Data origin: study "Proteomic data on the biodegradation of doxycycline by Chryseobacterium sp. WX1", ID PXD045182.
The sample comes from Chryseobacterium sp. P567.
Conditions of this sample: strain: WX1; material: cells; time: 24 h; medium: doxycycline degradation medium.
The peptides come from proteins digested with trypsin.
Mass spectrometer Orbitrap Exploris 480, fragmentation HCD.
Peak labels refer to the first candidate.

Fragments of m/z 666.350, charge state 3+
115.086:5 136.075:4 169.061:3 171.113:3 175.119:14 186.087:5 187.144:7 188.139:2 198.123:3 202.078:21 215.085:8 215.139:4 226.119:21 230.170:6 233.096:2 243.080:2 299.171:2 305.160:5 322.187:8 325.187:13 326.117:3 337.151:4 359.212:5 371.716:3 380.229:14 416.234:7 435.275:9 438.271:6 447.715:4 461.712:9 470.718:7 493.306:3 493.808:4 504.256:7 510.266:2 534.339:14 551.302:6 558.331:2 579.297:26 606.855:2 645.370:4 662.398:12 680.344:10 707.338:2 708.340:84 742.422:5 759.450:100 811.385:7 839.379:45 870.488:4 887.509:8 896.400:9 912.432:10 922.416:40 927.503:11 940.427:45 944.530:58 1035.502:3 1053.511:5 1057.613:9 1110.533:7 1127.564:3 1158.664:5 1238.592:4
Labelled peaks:
m/z 136.08: imm Y
m/z 171.11: IG internal
m/z 175.12: y1
m/z 186.09: GQ internal
m/z 187.14: TI-CO internal
m/z 198.12: QP-CO internal
m/z 215.09: MT-H2O internal
m/z 215.14: TI internal
m/z 226.12: QP internal
m/z 230.17: tag ion
m/z 233.10: MT internal
m/z 299.17: IGQ internal
m/z 305.16: y2-NH3
m/z 322.19: y2
m/z 325.19: PQV internal
m/z 359.21: b1
m/z 371.72: y6-NH3^2
m/z 380.23: y6^2
m/z 416.23: b2
m/z 435.28: y3
m/z 438.27: PQVI internal
m/z 534.34: y4
m/z 551.30: a3
m/z 579.30: b3
m/z 645.37: y5-NH3
m/z 662.40: y5
m/z 680.34: a4
m/z 708.34: b4
m/z 742.42: y6-NH3
m/z 759.45: y6
m/z 811.39: a5
m/z 839.38: b5
m/z 870.49: y7-NH3
m/z 887.51: y7
m/z 912.43: a6
m/z 922.42: b6-H2O
m/z 927.50: y8-NH3
m/z 940.43: b6
m/z 944.53: y8
m/z 1035.50: b7-H2O
m/z 1053.51: b7
m/z 1057.61: y9
m/z 1110.53: b8
m/z 1158.66: y10
m/z 1238.59: b9
What it could be:
#1 (tmt)-EGYEMTIGQPQVIFR 99%
Modified residues: a TMT 6/10/11-plex tag on the N-terminus
Molecular formula: C87[13C]4H142N21[15N]O26S
Calculated monoisotopic mass: 1996.0291 Da
Bonds covered: 14 of 14
Protein match: Large ribosomal subunit assembly factor BipA (typA, A0A411DHI4)
Location: 373-387
Neutral mass: 1996.028 Da
Residues whose order the peaks leave open: none